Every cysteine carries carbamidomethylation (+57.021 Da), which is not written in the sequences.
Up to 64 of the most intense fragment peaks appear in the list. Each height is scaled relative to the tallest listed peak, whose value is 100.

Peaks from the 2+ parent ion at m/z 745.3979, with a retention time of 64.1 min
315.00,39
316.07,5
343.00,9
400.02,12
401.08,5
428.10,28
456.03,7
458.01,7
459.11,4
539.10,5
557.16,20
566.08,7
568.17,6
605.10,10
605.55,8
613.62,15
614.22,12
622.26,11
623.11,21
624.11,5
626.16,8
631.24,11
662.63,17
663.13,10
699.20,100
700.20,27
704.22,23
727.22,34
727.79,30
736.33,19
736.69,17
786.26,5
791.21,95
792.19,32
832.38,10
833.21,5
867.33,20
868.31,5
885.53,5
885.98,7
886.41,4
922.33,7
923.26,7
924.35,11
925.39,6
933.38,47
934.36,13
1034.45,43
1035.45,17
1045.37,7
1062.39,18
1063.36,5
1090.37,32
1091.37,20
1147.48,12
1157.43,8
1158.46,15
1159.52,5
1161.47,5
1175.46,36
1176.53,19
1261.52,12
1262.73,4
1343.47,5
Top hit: VENLTTQFELPAK [confident, 99%]
Molecular formula: C67H108N16O22
Calculated mass: 1488.7824 Da
Precursor mass error: -0.8 ppm
Cleavages seen: 9 of 12
Precursor neutral mass: 1488.781 Da
Order taken from the database: V1-E2, F8-E9, P11-A12
Ion assignments:
y6	704.22
y7 +Q	832.38
y8 +T	933.38
y9 +T	1034.45
y10 +L	1147.48
y11 +N	1261.52
y11²⁺	631.24
b3 +VEN	343.00
b4 +L	456.03
b7 +TTQ	786.26
b9 +FE	1062.39
b10 +L	1175.46
b12 +PA	1343.47
y11-H2O²⁺	622.26
b9-NH3	1045.37
b10-H2O	1157.43
b10-NH3	1158.46
a3 or y3	315.00
y4 or a4	428.10
y5 or b5	557.16
parent-H2O²⁺	736.33
y7 M+1	833.21
y8 M+1	934.36
y9 M+1	1035.45
b9 M+1	1063.36
b10-NH3 M+1	1159.52
b10 M+1	1176.53

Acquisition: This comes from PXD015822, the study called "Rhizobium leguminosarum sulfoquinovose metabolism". The sample was sourced from Rhizobium cf. leguminosarum. The sample: material: whole cell lysate; treatment: sulfoquinovose. Digested with trypsin. Instrument: LTQ Orbitrap Elite (fragmentation by CID). Expect fragment mass errors of up to 0.5 m/z.